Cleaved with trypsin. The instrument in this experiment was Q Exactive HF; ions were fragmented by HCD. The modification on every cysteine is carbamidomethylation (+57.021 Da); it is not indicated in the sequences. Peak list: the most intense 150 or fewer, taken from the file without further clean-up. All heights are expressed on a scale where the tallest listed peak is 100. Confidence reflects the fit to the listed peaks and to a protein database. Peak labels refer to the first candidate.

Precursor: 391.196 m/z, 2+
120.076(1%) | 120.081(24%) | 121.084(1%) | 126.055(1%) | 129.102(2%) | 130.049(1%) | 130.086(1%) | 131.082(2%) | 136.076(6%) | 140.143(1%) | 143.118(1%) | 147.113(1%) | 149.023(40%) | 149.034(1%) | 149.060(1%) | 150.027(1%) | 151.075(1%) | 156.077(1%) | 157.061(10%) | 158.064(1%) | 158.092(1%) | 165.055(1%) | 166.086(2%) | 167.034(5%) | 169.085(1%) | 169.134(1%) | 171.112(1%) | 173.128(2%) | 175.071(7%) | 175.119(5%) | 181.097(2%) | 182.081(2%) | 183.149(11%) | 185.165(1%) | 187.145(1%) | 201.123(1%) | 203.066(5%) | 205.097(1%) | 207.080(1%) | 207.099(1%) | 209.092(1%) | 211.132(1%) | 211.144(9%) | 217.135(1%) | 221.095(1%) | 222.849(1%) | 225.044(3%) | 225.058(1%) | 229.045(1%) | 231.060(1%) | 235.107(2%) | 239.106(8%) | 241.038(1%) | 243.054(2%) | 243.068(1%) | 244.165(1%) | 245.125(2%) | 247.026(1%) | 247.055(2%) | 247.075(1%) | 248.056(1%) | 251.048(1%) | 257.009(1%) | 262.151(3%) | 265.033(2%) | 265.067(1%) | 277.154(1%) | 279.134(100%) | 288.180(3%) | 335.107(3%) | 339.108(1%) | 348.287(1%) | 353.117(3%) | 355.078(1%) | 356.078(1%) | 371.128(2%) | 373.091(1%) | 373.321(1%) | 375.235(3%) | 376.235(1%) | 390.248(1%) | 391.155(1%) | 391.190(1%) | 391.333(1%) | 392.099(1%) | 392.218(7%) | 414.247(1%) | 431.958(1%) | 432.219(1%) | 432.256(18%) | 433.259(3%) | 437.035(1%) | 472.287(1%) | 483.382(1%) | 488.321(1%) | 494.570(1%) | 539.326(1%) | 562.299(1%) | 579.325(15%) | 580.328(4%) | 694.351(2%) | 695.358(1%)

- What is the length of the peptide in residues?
  It contains 7 residues.

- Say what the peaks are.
  immonium F 120.081
y4 432.256
y5 579.325
a2 175.071
y1 175.119
b2 203.066
y5+i 580.328
y3 375.235
y2 262.151
y4+i 433.259
y6 694.351
y2-NH3 245.125
immonium F+i 121.084
y1-NH3 158.092
y6+i 695.358
y3+i 376.235
y5-NH3 562.299
y4-H2O 414.247

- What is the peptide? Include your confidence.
  SDFGLSR (99%)